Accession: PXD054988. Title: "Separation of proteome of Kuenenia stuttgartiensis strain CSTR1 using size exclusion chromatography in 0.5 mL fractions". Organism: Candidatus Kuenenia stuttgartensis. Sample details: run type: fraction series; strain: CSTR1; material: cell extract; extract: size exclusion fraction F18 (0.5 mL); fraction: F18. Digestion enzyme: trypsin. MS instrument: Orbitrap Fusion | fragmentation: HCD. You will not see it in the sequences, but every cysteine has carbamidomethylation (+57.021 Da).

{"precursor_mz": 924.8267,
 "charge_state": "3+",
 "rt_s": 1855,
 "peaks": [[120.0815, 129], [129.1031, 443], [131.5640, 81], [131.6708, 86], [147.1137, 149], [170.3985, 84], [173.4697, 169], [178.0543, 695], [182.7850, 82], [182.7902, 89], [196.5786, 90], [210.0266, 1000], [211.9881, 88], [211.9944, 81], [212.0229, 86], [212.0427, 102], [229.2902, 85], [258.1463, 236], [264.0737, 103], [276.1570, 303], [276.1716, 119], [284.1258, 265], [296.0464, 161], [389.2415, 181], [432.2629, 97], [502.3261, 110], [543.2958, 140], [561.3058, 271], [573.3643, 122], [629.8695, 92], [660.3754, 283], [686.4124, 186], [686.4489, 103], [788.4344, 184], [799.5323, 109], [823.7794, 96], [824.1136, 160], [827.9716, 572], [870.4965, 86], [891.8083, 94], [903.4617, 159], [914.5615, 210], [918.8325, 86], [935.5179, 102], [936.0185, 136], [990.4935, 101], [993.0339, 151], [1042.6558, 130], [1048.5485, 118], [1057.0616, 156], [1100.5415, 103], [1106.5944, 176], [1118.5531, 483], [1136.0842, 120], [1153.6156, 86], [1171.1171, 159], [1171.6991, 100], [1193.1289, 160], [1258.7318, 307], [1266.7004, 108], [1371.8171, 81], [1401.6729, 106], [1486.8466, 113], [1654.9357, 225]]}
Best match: VGFKEVQDSQPADISEKDLLALIEK
Probability: 99%
Next best: none close
Mods: none
Chemical formula: C123H202N30O42
Theoretical neutral mass: 2771.4593 Da
Share of listed intensity explained: 69%
Bond coverage: 22 of 24
From protein: Bifunctional protein FolD (folD, Q1Q648)
Position in protein: 61-85
Assignments: 827.97 = y15^2 | 1118.55 = b10 | 129.10 = a2 | 1258.73 = y11 | 276.16 = y2 | 660.38 = b6 | 561.31 = b5 | 284.13 = int PAD | 258.15 = y2-18 | 1654.94 = y15 | 914.56 = y8 | 686.41 = y12^2 | 788.43 = b7 | 389.24 = y3 | 1106.59 = y20^2 | 824.11 = y22^3 13C | 903.46 = b8 | 1171.12 = y21^2 | 1057.06 = y19^2 | 993.03 = y18^2 | 147.11 = y1 | 543.30 = b5-18 | 936.02 = y17^2 13C | 1042.66 = y9 | 120.08 = imm. F | 573.36 = y5 | 1136.08 = b21^2 | 276.17 = a3 | 1048.55 = y19-17^2 | 1486.85 = y13 | 502.33 = y4 | 799.53 = y7 | 1401.67 = b13 | 686.45 = y6 | 1100.54 = b10-18 | 935.52 = y17^2 | 990.49 = b9 | 1171.70 = y10 | 432.26 = b4 | 823.78 = y22^3 | 891.81 = y24^3 | 629.87 = y11^2 | 918.83 = parent-18^3 | 1371.82 = y12